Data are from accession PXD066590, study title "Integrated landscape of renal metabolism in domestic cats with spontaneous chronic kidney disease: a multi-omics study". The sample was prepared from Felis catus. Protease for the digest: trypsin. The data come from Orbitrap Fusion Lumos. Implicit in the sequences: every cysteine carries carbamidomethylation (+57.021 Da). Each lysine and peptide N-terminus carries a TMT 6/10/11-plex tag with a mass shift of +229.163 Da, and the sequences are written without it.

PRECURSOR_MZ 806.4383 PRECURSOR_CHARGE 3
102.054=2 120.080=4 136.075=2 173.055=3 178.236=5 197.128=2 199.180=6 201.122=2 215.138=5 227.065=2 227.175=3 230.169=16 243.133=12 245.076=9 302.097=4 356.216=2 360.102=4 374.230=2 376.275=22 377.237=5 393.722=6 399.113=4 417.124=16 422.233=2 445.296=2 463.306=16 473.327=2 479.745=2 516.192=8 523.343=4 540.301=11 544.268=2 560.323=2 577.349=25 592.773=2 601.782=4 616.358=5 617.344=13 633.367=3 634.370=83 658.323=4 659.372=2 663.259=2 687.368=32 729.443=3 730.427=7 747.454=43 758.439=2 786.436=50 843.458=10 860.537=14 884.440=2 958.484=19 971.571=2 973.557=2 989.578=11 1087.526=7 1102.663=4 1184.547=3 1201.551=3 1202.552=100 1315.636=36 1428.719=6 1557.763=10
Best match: FYFVGDEDLLEIIGNSK - secure
Mods: only the fixed ones; Monoisotopic mass: 2416.2932 Da; Mass error: -0.0 ppm; Bond coverage: 16 of 16; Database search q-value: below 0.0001; Protein: AAA+ ATPase domain-containing protein (DYNC1H1, A0ABI7XU61); Taxon: Felis catus; Residues whose order the peaks leave open: none
Identified fragments:
102.054=2[Imm-E] 120.080=4[Imm-F] 136.075=2[Imm-Y] 173.055=3[int GD] 178.236=5[?] 197.128=2[?] 199.180=6[int LL-CO] 201.122=2[?] 215.138=5[int LE-CO] 227.065=2[int DE-H2O] 227.175=3[int LL] 230.169=16[cleaved tag] 243.133=12[int LE] 245.076=9[int DE] 302.097=4[int GDE] 356.216=2[int LLE] 360.102=4[int DED] 374.230=2[y5 2+] 376.275=22[y1] 377.237=5[b1] 393.722=6[?] 399.113=4[?] 417.124=16[int GDED] 422.233=2[?] 445.296=2[y2-H2O] 463.306=16[y2] 473.327=2[?] 479.745=2[?] 516.192=8[?] 523.343=4[?] 540.301=11[b2] 544.268=2[?] 560.323=2[y3-NH3] 577.349=25[y3] 592.773=2[?] 601.782=4[?] 616.358=5[y4-H2O] 617.344=13[y4-NH3] 633.367=3[?] 634.370=83[y4] 658.323=4[?] 659.372=2[a3] 663.259=2[?] 687.368=32[b3] 729.443=3[y5-H2O] 730.427=7[?] 747.454=43[y5] 758.439=2[a4] 786.436=50[b4] 843.458=10[b5] 860.537=14[y6] 884.440=2[?] 958.484=19[b6] 971.571=2[y7-H2O] 973.557=2[?] 989.578=11[y7] 1087.526=7[b7] 1102.663=4[y8] 1184.547=3[b8-H2O] 1201.551=3[?] 1202.552=100[b8] 1315.636=36[b9] 1428.719=6[b10] 1557.763=10[b11]